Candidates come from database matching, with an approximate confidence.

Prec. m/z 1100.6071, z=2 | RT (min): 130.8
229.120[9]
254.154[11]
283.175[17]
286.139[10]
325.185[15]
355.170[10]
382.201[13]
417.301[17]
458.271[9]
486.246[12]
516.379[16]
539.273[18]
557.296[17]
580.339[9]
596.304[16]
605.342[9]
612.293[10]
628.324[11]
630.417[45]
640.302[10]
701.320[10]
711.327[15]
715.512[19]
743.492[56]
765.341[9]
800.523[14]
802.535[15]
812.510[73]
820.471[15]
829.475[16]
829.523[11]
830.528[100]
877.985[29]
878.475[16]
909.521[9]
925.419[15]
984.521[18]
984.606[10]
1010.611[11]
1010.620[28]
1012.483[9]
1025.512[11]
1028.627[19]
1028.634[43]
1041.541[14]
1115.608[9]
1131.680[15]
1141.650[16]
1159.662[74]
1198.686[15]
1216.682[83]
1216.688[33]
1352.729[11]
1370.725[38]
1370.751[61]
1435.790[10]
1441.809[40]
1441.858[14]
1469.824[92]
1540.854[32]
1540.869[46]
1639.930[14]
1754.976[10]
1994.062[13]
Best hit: (+144.10)-K(+144.10)VNLSPTMGPGVAVDLSGLG
Probability correct: 99%
Competing matches: -
Mods: an iTRAQ 4-plex tag on the N-terminus and an iTRAQ 4-plex tag on K1
Intensity explained: 61%
Cleavages seen: 13 of 19
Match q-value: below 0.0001
From protein: Large ribosomal subunit protein uL1 (rplA, B5ELW9)
Order not shown by the fragments: P6-T7, P10-G11, L16-G20
Explained peaks: 286.139 int(SPT), 325.185 int(PGVA), 417.301 b1, 516.379 b2, 630.417 b3, 743.492 b4, 802.535 a5, 812.510 b5-H2O, 820.471 b14++, 830.528 b5, 877.985 b15++, 984.521 y11, 1010.620 b7-H2O, 1028.634 b7, 1041.541 y12, 1141.650 b8-H2O, 1159.662 b8, 1198.686 b9-H2O, 1216.688 b9, 1352.729 b11-H2O, 1370.725 y15, 1370.751 b11, 1469.824 b12, 1540.869 b13, 1639.930 b14, 1754.976 b15, 1994.062 b18-H2O

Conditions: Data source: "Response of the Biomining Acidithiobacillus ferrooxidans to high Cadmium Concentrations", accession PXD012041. The sample originates from Acidithiobacillus ferrooxidans ATCC 53993. Proteolysis: trypsin. The measurements were made on TripleTOF 5600.